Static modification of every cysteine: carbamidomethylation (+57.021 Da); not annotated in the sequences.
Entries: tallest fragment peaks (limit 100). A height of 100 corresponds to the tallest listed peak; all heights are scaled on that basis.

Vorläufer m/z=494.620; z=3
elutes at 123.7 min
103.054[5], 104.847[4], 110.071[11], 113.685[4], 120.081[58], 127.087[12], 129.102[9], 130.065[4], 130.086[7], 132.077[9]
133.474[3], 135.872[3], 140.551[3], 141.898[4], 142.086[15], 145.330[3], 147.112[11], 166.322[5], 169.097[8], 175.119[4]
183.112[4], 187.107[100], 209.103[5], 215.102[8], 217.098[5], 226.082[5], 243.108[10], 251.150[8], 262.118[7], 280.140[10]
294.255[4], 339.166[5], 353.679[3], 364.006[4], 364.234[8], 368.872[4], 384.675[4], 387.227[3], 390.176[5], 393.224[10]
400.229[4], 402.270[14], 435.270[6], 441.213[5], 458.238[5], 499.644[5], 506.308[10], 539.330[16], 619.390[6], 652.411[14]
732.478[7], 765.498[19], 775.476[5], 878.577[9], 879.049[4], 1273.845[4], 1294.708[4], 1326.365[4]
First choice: DVFNQLLIHAALK - 0.99
Modified residues: none
Monoisotopic mass: 1480.8402 Da
Bond coverage: 7 of 12
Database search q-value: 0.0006
From protein: Tetratricopeptide repeat protein 38 (TTC38, A0A671YTU2)
Location: 418-430
Protein's organism: Sparus aurata
Precursor neutral mass: 1480.838 Da
Peaks accounted for:
  187.11 a2
  120.08 immonium F
  765.50 y7
  539.33 y5
  652.41 y6
  402.27 y4
  147.11 y1
  110.07 immonium H
  393.22 internal IHAA
  243.11 internal NQ
  280.14 internal HAA
  878.58 y8
  129.10 y1-H2O
  364.23 internal LIH
  251.15 internal IH
  215.10 b2
  262.12 internal FN
  130.09 y1-NH3
  435.27 internal LIHA
  390.18 internal FNQ
  209.10 internal HA

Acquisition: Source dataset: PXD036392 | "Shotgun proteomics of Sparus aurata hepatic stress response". Derived from Sparus aurata. Proteolytic enzyme: trypsin. Note that the instrument was Q Exactive.